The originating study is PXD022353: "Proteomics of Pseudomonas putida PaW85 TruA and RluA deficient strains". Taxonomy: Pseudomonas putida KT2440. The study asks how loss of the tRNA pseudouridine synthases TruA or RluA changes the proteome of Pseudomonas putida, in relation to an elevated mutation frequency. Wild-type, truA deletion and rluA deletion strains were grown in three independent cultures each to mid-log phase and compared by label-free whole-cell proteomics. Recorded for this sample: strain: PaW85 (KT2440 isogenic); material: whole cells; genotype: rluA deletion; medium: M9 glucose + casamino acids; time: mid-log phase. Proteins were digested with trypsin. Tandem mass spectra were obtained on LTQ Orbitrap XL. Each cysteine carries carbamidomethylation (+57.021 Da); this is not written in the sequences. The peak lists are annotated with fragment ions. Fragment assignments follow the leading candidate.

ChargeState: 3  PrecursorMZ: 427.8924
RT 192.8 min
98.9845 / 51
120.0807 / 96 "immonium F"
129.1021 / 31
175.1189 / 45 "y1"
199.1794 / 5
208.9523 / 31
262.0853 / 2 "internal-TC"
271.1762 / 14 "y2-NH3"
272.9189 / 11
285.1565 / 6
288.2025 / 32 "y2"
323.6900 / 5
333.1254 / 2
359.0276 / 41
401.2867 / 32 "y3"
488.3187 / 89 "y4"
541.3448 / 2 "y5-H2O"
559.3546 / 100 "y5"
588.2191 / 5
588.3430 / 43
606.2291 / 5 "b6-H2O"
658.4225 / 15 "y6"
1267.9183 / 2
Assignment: GSTCAFVASLLR
Reliability: high, 99%
Mods: only the fixed ones
Mass error: +0.5 ppm
Bonds covered: 6 of 11
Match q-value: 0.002
Protein match: Dihydrofolate synthase/folylpolyglutamate synthase (folC, Q88LD8)
Location: 55-66
Taxon: Pseudomonas putida
Stretches of unproven order: G1-F6